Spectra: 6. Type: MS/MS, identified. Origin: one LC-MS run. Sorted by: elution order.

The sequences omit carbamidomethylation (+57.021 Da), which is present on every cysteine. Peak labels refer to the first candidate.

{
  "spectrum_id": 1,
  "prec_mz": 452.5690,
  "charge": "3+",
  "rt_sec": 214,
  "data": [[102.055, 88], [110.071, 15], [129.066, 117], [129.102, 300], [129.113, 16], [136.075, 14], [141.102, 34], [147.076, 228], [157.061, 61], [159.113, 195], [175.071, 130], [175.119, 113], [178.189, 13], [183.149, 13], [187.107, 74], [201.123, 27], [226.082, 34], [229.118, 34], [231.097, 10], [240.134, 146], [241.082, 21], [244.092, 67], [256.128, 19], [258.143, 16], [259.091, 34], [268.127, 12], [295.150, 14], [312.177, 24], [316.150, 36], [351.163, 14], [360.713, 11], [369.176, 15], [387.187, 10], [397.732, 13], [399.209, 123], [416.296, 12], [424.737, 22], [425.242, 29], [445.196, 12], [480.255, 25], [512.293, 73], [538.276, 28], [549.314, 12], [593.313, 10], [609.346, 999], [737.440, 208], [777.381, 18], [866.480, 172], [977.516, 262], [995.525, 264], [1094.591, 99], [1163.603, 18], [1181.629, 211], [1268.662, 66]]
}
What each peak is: 175.119 -> y1 +R, 312.177 -> y2 +H, 399.209 -> y3 +S, 512.293 -> y4 +L, 609.346 -> y5 +P, 737.440 -> y6 +K, 866.480 -> y7 +E, 995.525 -> y8 +E, 1094.591 -> y9 +V, 1181.629 -> y10 +S, 1268.662 -> y11 +S, 175.071 -> b2 +SS, 295.150 -> y2-NH3, 360.713 -> y6-NH3(2+), 424.737 -> y7-H2O(2+), 977.516 -> y8-H2O, 157.061 -> b2-H2O, 244.092 -> b3-H2O, 147.076 -> a2, 159.113 -> SV-CO internal, 187.107 -> SV internal, 201.123 -> LS internal, 229.118 -> VE internal, 231.097 -> EE-CO internal, 240.134 -> EK-H2O internal, 241.082 -> EE-H2O internal, 258.143 -> EK internal, 259.091 -> EE internal, 316.150 -> SVE internal, 369.176 -> EEK-H2O internal, 387.187 -> EEK internal, 102.055 -> Imm-E, 110.071 -> Imm-H, 129.113 -> Imm-R
Ranking: {"SSSVEEKPLSHR": 0.99}
Modifications: none
Explained intensity: 84%
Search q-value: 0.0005

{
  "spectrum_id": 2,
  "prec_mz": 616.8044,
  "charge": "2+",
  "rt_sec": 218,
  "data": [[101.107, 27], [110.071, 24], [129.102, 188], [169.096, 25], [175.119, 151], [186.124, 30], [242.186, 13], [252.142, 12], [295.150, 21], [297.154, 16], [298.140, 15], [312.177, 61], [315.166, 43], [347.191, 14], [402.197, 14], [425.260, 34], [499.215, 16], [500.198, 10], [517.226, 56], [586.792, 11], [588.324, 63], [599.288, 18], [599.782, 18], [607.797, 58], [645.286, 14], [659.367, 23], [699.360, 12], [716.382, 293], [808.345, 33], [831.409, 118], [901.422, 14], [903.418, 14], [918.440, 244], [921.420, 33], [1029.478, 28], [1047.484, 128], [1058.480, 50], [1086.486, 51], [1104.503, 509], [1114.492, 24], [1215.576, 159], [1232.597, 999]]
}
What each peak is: 175.119 -> y1 +R, 312.177 -> y2 +H, 425.260 -> y3 +I, 588.324 -> y4 +Y, 716.382 -> y6 +GA, 831.409 -> y7 +D, 918.440 -> y8 +S, 1047.484 -> y9 +E, 1104.503 -> y10 +G, 186.124 -> b2 +KG, 315.166 -> b3 +E, 402.197 -> b4 +S, 517.226 -> b5 +D, 645.286 -> b7 +GA, 808.345 -> b8 +Y, 921.420 -> b9 +I, 1058.480 -> b10 +H, 295.150 -> y2-NH3, 699.360 -> y6-NH3, 901.422 -> y8-NH3, 1029.478 -> y9-H2O, 1086.486 -> y10-H2O, 169.096 -> b2-NH3, 297.154 -> b3-H2O, 298.140 -> b3-NH3, 499.215 -> b5-H2O, 500.198 -> b5-NH3, 903.418 -> b9-H2O, 101.107 -> a1, 607.797 -> precursor-H2O(2+), 1232.597 -> precursor, 110.071 -> Imm-H
Ranking: {"KGESDGAYIHR": 0.99}
Modifications: none
Explained intensity: 87%
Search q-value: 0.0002

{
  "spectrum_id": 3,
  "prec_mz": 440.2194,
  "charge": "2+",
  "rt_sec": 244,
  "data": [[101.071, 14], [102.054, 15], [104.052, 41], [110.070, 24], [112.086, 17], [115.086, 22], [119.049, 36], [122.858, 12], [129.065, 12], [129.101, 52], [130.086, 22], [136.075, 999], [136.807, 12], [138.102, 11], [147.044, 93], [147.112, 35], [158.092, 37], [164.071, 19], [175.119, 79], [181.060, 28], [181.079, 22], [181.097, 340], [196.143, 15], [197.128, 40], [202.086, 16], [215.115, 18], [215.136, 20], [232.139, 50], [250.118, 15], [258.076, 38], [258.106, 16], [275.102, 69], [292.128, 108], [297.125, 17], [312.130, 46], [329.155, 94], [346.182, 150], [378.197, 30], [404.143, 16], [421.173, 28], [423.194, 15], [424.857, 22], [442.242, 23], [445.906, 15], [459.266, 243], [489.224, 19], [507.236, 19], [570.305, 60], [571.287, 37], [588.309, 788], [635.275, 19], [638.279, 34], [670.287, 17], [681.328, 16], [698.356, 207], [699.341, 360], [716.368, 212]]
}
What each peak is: 175.119 -> y1 +R, 232.139 -> y2 +G, 346.182 -> y3 +N, 459.266 -> y4 +I, 588.309 -> y5 +E, 716.368 -> y6 +Q, 292.128 -> b2 +YQ, 421.173 -> b3 +E, 158.092 -> y1-NH3, 215.115 -> y2-NH3, 329.155 -> y3-NH3, 442.242 -> y4-NH3, 571.287 -> y5-NH3, 698.356 -> y6-H2O, 699.341 -> y6-NH3, 275.102 -> b2-NH3, 404.143 -> b3-NH3, 258.106 -> QE internal, 101.071 -> Imm-Q, 102.054 -> Imm-E, 112.086 -> Imm-R-NH3, 136.075 -> Imm-Y
Ranking: {"YQEINGR": 0.99}
Modifications: none
Explained intensity: 74%
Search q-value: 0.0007

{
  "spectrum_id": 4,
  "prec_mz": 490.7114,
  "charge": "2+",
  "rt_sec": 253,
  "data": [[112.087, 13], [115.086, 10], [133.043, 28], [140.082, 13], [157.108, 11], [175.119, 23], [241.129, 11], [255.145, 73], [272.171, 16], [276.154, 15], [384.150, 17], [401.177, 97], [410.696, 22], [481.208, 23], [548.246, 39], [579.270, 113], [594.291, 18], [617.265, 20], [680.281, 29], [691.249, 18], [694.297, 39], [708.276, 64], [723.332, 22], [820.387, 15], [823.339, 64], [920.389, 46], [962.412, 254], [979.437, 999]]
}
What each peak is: 481.208 -> y4, 594.291 -> y5 +L, 723.332 -> y6 +E, 820.387 -> y7 +P, 410.696 -> y7(2+), 133.043 -> a1
Ranking: {"CPELSCSK": 0.90}
Modifications: only the fixed ones
Explained intensity: 6%
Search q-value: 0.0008
Probable co-eluting peptide: REDFCPR/2 at m/z 490.23, with 175.119 -> y1, 272.171 -> y2, 401.177 -> b3, 548.246 -> b4, 579.270 -> y4, 694.297 -> y5, 708.276 -> b5, 823.339 -> y6

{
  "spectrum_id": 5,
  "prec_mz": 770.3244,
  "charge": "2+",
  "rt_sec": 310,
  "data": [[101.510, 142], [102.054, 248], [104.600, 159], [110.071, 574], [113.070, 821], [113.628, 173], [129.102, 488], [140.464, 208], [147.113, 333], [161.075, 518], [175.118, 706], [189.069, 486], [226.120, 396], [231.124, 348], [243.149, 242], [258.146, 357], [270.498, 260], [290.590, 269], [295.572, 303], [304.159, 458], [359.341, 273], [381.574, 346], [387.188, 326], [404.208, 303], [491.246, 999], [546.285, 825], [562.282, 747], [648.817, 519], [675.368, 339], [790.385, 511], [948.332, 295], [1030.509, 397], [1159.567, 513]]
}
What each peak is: 147.113 -> y1 +K, 404.208 -> y3 +QE, 491.246 -> y4 +S, 562.282 -> y5 +A, 675.368 -> y6 +L, 790.385 -> y7 +D, 189.069 -> b2 +GM, 129.102 -> y1-H2O, 258.146 -> y2-H2O, 387.188 -> y3-NH3, 161.075 -> a2, 102.054 -> Imm-E
Ranking: {"GMENGNM[Oxidation]DLASQEK": 0.98}
Modifications: oxidation on M7
Explained intensity: 41%
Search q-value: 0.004

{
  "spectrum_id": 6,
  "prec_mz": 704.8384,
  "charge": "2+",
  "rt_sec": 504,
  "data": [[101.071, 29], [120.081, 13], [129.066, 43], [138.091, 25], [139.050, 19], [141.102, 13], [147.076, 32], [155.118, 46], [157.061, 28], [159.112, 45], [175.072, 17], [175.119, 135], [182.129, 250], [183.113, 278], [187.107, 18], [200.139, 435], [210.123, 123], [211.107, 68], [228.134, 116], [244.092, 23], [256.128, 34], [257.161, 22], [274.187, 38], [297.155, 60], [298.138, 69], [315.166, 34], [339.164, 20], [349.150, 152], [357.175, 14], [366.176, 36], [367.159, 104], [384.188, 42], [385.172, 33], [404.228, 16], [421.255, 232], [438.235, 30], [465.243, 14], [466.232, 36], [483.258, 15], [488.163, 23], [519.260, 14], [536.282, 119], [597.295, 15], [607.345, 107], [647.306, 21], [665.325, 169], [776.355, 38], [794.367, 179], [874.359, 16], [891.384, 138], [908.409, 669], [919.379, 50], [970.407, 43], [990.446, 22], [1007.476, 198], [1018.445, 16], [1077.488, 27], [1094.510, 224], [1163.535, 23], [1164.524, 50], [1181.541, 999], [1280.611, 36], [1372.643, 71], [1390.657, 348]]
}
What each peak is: 175.119 -> y1 +R, 274.187 -> y2 +V, 421.255 -> y3 +F, 536.282 -> y4 +D, 665.325 -> y5 +E, 794.367 -> y6 +E, 908.409 -> y7 +N, 1007.476 -> y8 +V, 1094.510 -> y9 +S, 1181.541 -> y10 +S, 1280.611 -> y11 +V, 228.134 -> b2 +QV, 315.166 -> b3 +S, 257.161 -> y2-NH3, 404.228 -> y3-NH3, 519.260 -> y4-NH3, 776.355 -> y6-H2O, 891.384 -> y7-NH3, 990.446 -> y8-NH3, 1077.488 -> y9-NH3, 1163.535 -> y10-H2O, 1164.524 -> y10-NH3, 210.123 -> b2-H2O, 211.107 -> b2-NH3, 297.155 -> b3-H2O, 298.138 -> b3-NH3, 384.188 -> b4-H2O, 385.172 -> b4-NH3, 483.258 -> b5-H2O, 597.295 -> b6-H2O, 970.407 -> b9-H2O, 101.071 -> a1, 200.139 -> a2, 147.076 -> SS-CO internal, 157.061 -> SS-H2O internal, 159.112 -> VS-CO internal, 175.072 -> SS internal, 187.107 -> VS internal, 244.092 -> NE internal, 488.163 -> NEED internal, 120.081 -> Imm-F
Ranking: {"QVSSVNEEDFVR": 0.99}
Modifications: none
Explained intensity: 73%
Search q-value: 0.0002

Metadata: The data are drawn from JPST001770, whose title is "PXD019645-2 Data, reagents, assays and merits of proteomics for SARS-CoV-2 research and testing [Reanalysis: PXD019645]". The sample was digested using trypsin. These spectra were measured on Orbitrap Fusion Lumos.